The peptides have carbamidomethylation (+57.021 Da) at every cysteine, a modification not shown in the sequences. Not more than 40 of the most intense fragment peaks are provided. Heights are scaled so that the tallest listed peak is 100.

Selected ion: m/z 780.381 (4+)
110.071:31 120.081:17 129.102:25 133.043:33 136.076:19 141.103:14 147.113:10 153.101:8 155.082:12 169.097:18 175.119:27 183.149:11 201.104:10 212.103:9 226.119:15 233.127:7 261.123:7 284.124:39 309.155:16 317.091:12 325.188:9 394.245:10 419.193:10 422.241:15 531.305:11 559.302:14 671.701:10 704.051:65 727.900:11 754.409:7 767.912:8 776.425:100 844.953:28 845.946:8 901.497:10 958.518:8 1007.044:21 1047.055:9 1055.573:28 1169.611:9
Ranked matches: {"SSCPADYPMPPNIHPGATPQPGRALVMTR": "90%"}
PTMs: only the fixed ones
Share of listed intensity explained: 83%
Interpreted peaks: y15++ (776.425); y20+++ (704.051); internal PAD (284.124); immonium C(cam) (133.043); immonium H (110.071); y16++ (844.953); y20++ (1055.573); y1+ (175.119); y19++ (1007.044); immonium Y (136.076); internal PA (169.097); internal PPN (309.155); internal PQ (226.119); internal PPNI (422.241); internal PA-CO (141.103); internal PPNIH (559.302); b3-H2O+ (317.091); internal PG (155.082); y14++ (727.900); y19+++ (671.701); y17++ (901.497); internal PN (212.103); y20-NH3++ (1047.055); y22++ (1169.611); internal PNI (325.188); y18++ (958.518); y15-NH3++ (767.912); internal YP-CO (233.127); internal YP (261.123)

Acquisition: Method used for fragmentation: HCD. The sample consists of synthetic peptides.